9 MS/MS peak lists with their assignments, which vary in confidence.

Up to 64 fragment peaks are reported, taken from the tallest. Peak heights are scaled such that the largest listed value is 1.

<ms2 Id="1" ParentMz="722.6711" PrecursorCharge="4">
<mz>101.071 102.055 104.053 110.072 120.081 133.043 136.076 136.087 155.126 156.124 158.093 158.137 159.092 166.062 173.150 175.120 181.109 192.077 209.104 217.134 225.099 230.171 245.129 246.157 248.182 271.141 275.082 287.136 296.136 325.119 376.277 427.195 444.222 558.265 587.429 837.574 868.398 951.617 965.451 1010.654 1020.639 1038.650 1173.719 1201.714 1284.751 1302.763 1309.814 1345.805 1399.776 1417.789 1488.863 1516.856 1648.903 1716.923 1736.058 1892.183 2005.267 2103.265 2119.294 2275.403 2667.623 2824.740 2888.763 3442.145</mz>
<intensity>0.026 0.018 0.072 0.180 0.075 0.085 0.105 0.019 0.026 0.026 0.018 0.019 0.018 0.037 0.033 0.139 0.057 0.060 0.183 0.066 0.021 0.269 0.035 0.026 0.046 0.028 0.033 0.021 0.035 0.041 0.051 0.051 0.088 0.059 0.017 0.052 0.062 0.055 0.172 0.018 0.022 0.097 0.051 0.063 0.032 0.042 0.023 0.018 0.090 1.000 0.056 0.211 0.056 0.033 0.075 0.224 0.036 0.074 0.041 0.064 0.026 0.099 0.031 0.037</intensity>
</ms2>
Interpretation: AHSSMVGVNLPQK(tmt)AGGFLMK(tmt)K(tmt) (90%)
Formula: C121[13C]12H222N31[15N]3O32S2; Share of listed intensity explained: 28%; Bond coverage: 8 of 20; Protein: Phosphoglycerate kinase 1 (PGK1, P00558)
Peak annotations:
y(1) +K(tmt) 376.277
y(8) 1309.814
y(11) +PQK(tmt) 1892.183
y(12) +L 2005.267
y(13) +N 2119.294
y(15) +GV 2275.403
b(2) +AH 209.104
b(3) +S 296.136
a(2) 181.109
internal GVN 271.141
imm(Q) 101.071
imm(M) 104.053
imm(H) 110.072
imm(F) 120.081
intact tag 230.171

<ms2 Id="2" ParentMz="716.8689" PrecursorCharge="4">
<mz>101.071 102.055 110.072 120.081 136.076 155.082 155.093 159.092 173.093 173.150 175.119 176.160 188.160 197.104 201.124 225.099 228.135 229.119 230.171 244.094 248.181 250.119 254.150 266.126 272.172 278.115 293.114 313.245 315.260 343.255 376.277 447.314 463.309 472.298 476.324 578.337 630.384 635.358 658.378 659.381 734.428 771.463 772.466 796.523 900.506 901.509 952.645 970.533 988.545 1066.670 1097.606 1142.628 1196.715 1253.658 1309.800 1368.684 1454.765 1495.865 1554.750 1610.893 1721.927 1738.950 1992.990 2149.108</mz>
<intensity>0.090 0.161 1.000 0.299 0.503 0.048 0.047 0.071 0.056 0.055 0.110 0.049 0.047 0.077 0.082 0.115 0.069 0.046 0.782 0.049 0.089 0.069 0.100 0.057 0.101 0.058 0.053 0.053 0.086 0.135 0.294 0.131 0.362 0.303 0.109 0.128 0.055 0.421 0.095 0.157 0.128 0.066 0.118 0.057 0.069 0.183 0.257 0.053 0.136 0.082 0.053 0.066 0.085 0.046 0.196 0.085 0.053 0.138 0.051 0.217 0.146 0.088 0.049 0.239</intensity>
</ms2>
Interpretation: ATVEC(cam)VK(tmt)DQFGFINYEVGDSK(tmt) (90%)
Formula: C122[13C]8H200N28[15N]2O40S; Share of listed intensity explained: 37%; Bond coverage: 7 of 20; Protein: Cold shock domain-containing protein E1 (CSDE1, O75534)
Peak annotations:
y(1) +K(tmt) 376.277
y(2) +S 463.309
y(3) +D 578.337
y(4) +G 635.358
y(5) +V 734.428
y(9) 1253.658
b(2) +AT 173.093
b(2)-H2O 155.082
b(3)-H2O 254.150
imm(Q) 101.071
imm(E) 102.055
imm(F) 120.081
imm(Y) 136.076
intact tag 230.171

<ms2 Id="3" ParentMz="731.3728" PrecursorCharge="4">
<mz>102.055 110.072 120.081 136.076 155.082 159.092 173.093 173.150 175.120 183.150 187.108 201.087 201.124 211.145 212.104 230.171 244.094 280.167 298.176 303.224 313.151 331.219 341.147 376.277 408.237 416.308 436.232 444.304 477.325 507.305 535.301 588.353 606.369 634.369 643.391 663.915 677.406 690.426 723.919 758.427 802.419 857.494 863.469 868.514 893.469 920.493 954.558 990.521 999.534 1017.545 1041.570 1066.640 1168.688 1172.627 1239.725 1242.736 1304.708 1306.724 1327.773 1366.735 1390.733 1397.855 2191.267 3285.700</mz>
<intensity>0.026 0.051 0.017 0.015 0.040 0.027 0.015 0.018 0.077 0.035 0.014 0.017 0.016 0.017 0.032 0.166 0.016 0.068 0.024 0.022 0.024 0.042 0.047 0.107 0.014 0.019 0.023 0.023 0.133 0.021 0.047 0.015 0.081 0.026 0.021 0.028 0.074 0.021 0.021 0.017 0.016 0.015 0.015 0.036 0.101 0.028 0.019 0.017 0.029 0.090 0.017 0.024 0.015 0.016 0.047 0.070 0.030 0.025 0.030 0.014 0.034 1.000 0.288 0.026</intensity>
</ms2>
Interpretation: LGQHVVGMAPLSVGSLDDEPGGEAETK(tmt) (90%)
Formula: C122[13C]4H205N32[15N]O44S; Share of listed intensity explained: 36%; Bond coverage: 12 of 26; Protein: Elongation factor Ts, mitochondrial (TSFM, P43897)
Peak annotations:
y(1) +K(tmt) 376.277
y(2) +T 477.325
y(3) +E 606.369
y(4) +A 677.406
y(6) +GE 863.469
y(7) +G 920.493
y(8) +P 1017.545
b(4) 436.232
b(5) +V 535.301
b(6) +V 634.369
b(9) +GMA 893.469
b(10) +P 990.521
y(3)-H2O 588.353
y(8)-H2O 999.534
b(12)-H2O 1172.627
a(4) 408.237
a(5) 507.305
internal PGG 212.104
internal GGE 244.094
internal PLS-H2O 280.167
internal PLS 298.176
internal EPGG 341.147
imm(E) 102.055
imm(H) 110.072
intact tag 230.171

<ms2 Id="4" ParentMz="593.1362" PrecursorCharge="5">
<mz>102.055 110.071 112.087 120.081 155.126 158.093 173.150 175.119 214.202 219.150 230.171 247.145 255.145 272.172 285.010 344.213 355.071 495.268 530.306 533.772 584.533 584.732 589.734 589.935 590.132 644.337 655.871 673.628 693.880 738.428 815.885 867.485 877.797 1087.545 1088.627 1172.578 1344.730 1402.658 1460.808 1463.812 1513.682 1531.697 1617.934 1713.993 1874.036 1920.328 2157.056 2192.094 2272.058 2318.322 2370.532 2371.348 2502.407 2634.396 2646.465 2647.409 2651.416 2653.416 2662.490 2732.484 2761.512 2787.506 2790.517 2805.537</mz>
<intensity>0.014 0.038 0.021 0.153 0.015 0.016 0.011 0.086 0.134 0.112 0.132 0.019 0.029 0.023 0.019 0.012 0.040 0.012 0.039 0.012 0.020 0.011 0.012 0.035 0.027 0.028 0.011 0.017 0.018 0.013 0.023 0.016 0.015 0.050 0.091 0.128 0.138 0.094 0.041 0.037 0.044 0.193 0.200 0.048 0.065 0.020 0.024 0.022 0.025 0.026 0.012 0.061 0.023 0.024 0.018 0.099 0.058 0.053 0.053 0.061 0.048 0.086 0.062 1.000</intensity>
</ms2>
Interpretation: (tmt)-NAQK(tmt)SNQN(deam)GK(tmt)DSK(tmt)PSSTPR (85%)
Formula: C113[13C]16H217N33[15N]4O41; Share of listed intensity explained: 24%; Bond coverage: 7 of 18; Protein: Nucleophosmin (NPM1, P06748)
Peak annotations:
y(1) +R 175.119
y(2) +P 272.172
y(6) 644.337
y(8) +SK(tmt) 1088.627
y(11) +GK(tmt)D 1617.934
b(1) +(tmt)-N 344.213
b(8) 1344.730
b(11) +GK(tmt)D 1874.036
b(13) +SK(tmt) 2318.322
b(15) +PS 2502.407
y(1)-NH3 158.093
y(2)-NH3 255.145
precursor-NH3^5 589.734
imm(R-NH3) 112.087
intact tag 230.171
precursor-NH3^5 M+1 589.935
precursor-NH3^5 M+2 590.132

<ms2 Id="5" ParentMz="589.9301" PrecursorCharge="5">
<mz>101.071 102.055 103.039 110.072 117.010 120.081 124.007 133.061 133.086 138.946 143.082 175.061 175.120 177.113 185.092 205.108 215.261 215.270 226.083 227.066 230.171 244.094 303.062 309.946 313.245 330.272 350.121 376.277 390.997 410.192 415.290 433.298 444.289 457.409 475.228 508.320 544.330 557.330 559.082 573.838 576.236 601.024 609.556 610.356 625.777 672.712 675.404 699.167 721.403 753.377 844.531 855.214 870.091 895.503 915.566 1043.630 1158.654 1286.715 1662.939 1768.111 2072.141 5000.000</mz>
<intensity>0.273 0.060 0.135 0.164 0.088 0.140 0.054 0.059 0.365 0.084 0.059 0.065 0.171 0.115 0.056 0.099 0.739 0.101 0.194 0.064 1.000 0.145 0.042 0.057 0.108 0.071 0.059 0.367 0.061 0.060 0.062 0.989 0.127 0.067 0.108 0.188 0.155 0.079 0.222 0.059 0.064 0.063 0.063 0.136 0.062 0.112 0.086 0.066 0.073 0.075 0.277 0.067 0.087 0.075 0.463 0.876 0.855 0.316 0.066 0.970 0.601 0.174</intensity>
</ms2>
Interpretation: (tmt)-K(tmt)AEGAQN(deam)QGQK(tmt)GEGAQNQGK(tmt) (95%)
Formula: C112[13C]16H213N33[15N]4O41; Share of listed intensity explained: 52%; Bond coverage: 10 of 19; Protein: Ribosome-binding protein 1 (RRBP1, Q9P2E9)
Peak annotations:
y(1) +K(tmt) 376.277
y(2) +G 433.298
y(4) +NQ 675.404
b(4) 844.531
b(5) +A 915.566
b(6) +Q 1043.630
b(7) +N(deam) 1158.654
b(8) +Q 1286.715
b(11)+++ +GQK(tmt) 610.356
b(14) +GEG 2072.141
y(2)-H2O 415.290
y(3)-NH3 544.330
internal QN(deam) 244.094
imm(Q) 101.071
imm(E) 102.055
intact tag 230.171

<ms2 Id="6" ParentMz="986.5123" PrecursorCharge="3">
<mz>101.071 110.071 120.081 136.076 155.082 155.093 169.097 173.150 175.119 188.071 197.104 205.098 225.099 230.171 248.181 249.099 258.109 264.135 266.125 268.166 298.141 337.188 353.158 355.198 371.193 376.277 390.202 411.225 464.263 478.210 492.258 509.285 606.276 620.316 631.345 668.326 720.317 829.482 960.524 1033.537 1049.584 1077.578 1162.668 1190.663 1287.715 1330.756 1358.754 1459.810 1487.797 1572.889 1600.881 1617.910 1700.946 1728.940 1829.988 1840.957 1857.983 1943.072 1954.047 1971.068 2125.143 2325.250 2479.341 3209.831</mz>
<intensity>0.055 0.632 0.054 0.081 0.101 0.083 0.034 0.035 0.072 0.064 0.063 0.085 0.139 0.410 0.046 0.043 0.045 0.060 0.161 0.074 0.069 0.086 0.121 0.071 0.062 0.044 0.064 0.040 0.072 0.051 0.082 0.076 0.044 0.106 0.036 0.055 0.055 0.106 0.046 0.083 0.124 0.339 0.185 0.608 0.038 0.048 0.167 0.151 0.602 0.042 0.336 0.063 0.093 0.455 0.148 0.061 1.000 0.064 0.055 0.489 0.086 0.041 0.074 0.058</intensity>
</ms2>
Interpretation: (tmt)-C(cam)SENK(tmt)LPAELQELPGLSHQYW (99%)
Formula: C127[13C]8H207N31[15N]2O39S; Share of listed intensity explained: 87%; Bond coverage: 15 of 20; Protein: DNA repair nuclease/redox regulator APEX1 (APEX1, P27695)
Peak annotations:
y(1) +W 205.098
b(1) +(tmt)-C(cam) 390.202
b(3) +SE 606.276
b(4) +N 720.317
b(5) +K(tmt) 1077.578
b(6) +L 1190.663
b(7) +P 1287.715
b(8) +A 1358.754
b(9) +E 1487.797
b(10) +L 1600.881
b(11) +Q 1728.940
b(12) +E 1857.983
b(13) +L 1971.068
b(15) +PG 2125.143
b(17) +LS 2325.250
y(3)-H2O 478.210
b(12)-NH3 1840.957
b(13)-NH3 1954.047
a(5) 1049.584
a(6) 1162.668
a(8) 1330.756
a(9) 1459.810
a(10) 1572.889
a(11) 1700.946
a(12) 1829.988
a(13) 1943.072
internal PG 155.082
internal PA 169.097
internal SH-CO 197.104
internal SH 225.099
internal QE 258.109
internal HQ 266.125
internal LPG 268.166
internal PAE 298.141
internal SHQ 353.158
internal PGLS 355.198
internal ELQ 371.193
internal LPAE 411.225
internal PGLSH 492.258
internal PGLSHQ 620.316
internal PAELQE 668.326
imm(Q) 101.071
imm(H) 110.071
imm(Y) 136.076
intact tag 230.171

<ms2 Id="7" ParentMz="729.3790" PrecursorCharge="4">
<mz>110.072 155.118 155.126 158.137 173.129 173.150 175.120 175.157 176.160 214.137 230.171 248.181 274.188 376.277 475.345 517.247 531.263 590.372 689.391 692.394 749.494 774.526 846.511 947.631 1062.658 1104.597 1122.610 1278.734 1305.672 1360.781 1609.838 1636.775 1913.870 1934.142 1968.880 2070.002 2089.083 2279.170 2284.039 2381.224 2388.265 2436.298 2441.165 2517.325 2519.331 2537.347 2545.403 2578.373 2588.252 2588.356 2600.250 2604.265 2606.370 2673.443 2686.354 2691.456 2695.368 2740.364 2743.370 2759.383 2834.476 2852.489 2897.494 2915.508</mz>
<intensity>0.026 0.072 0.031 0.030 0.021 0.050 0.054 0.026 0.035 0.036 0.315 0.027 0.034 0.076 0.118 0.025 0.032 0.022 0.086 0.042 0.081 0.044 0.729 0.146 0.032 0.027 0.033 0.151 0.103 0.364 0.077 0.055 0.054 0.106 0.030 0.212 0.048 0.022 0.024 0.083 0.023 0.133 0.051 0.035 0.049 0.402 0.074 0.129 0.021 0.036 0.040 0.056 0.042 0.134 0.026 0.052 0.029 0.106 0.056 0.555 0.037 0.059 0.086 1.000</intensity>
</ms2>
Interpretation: (tmt)-SGK(tmt)N(deam)SQEDSEDSEDK(tmt)DVK(tmt) (90%)
Formula: C109[13C]16H204N26[15N]4O48; Share of listed intensity explained: 27%; Bond coverage: 8 of 17; Protein: Nuclear ubiquitous casein and cyclin-dependent kinase substrate 1 (NUCKS1, Q9H1E3)
Peak annotations:
y(1) +K(tmt) 376.277
y(2) +V 475.345
y(3) +D 590.372
y(4) +K(tmt) 947.631
y(5) +D 1062.658
y(7) +SE 1278.734
y(10) +SED 1609.838
b(4) 846.511
b(8) 1305.672
b(11) +SED 1636.775
intact tag 230.171

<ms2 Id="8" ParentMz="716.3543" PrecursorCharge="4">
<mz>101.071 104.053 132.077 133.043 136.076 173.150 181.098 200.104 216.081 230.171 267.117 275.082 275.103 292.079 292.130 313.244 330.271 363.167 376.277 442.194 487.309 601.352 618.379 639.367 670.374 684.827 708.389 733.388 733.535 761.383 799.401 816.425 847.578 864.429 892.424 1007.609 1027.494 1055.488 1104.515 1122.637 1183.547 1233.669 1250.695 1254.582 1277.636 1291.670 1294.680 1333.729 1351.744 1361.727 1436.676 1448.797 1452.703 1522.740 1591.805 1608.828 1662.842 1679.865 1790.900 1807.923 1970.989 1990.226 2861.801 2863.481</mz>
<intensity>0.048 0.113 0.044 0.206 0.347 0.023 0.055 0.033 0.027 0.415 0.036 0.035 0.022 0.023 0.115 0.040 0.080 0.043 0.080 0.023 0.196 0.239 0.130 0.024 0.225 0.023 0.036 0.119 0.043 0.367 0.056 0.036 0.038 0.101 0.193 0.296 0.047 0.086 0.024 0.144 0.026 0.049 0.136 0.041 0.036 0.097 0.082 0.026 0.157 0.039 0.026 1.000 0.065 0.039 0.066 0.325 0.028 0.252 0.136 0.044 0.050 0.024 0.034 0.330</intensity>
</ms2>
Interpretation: K(tmt)ENC(cam)MYQAC(cam)PTQDC(cam)NK(tmt)K(tmt) (60%); (tmt)-KENC(cam)MYQAC(cam)PTQDC(cam)NK(tmt)K(tmt) (35%)
Too few site-determining ions to place the modification firmly.
Protein: Replication protein A 70 kDa DNA-binding subunit (RPA1, P27694)
Peak annotations, assuming the first:
y(1) +K(tmt) 376.277
y(2) +K(tmt) 733.535
y(3) +N 847.578
y(4) +C(cam) 1007.609
y(5) +D 1122.637
y(6) +Q 1250.695
y(7) +T 1351.744
y(8) +P 1448.797
y(9) +C(cam) 1608.828
y(10) +A 1679.865
y(11) +Q 1807.923
y(12) +Y 1970.989
b(2) +K(tmt)E 487.309
b(3) +N 601.352
b(4) +C(cam) 761.383
b(5) +M 892.424
b(6) +Y 1055.488
b(7) +Q 1183.547
b(8) +A 1254.582
y(6)-NH3 1233.669
y(7)-H2O 1333.729
y(9)-NH3 1591.805
y(10)-NH3 1662.842
y(11)-NH3 1790.900
a(1) 330.271
a(4) 733.388
a(5) 864.429
a(6) 1027.494
internal QA 200.104
internal NC(cam) 275.082
internal C(cam)M 292.079
internal YQ 292.130
internal YQA 363.167
internal PTQD 442.194
imm(Q) 101.071
imm(M) 104.053
imm(C(cam)) 133.043
imm(Y) 136.076
intact tag 230.171

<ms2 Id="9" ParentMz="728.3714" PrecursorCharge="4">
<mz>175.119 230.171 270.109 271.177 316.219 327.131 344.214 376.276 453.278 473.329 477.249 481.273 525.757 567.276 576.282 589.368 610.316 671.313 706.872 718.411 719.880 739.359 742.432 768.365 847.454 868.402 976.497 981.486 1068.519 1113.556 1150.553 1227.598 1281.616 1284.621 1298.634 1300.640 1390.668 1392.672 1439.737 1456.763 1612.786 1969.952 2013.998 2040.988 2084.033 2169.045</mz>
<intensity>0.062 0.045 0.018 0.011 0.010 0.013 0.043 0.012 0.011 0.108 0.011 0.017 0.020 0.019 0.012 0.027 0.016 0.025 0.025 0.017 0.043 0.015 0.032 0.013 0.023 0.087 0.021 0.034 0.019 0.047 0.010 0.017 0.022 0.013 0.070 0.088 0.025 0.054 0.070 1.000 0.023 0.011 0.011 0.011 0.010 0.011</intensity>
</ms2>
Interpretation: QRQEEPPPGPQRPDQSAAAAGPGDPK(tmt) (90%)
Formula: C120[13C]4H197N38[15N]O42; Share of listed intensity explained: 13%; Bond coverage: 8 of 25; Protein: Telomerase RNA component interacting RNase (TRIR, Q9BQ61)
Peak annotations:
y(1) +K(tmt) 376.276
y(2) +P 473.329
y(5) +PGD 742.432
b(5) 671.313
b(6) +P 768.365
b(14) 1612.786
b(18) 1969.952
b(19) +A 2040.988
b(21) +AG 2169.045
intact tag 230.171

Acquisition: Sample from Homo sapiens. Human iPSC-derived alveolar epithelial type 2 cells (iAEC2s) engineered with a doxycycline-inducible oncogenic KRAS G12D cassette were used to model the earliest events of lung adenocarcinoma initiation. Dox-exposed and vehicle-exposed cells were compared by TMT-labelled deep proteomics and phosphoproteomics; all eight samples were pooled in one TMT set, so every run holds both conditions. Cleaved with trypsin. Data acquired on Q Exactive HF-X. Note that fragments of known charge are reported as if singly charged.